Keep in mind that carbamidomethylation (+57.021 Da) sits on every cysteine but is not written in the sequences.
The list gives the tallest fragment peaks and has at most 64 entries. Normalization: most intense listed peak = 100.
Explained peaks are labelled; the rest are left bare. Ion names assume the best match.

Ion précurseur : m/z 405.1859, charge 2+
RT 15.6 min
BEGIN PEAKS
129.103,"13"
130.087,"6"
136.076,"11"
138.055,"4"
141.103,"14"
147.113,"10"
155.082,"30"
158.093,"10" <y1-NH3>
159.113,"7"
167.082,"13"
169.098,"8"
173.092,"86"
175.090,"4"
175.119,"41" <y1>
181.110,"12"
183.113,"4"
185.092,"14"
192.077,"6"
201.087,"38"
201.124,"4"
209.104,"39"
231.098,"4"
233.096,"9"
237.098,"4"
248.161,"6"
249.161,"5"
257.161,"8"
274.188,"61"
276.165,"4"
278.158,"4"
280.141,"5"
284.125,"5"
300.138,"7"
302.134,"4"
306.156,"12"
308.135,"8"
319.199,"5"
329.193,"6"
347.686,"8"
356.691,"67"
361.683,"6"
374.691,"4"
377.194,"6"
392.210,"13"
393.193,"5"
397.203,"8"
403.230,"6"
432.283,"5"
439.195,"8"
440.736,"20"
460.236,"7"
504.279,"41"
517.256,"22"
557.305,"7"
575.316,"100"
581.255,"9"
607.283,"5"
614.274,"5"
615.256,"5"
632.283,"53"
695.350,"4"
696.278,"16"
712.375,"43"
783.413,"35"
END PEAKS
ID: VMAAM[+15.9949]DR, doubtful, 30%; else VM[+15.9949]AAMDR, doubtful, 30%
Precursor neutral mass: 808.357 Da
Probably mixed in: AEMPAHATEVR, 3+, precursor 404.53. Ions: b2 201.087, y2 274.188, y3 403.230, y4 504.279, y5 575.316, y6 712.375, y7 783.413

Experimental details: Sample organism: Moorella thermoacetica ATCC 39073. The protease used was trypsin. The peptide ions were fragmented by HCD; the mass spectrometer was Orbitrap Fusion Lumos.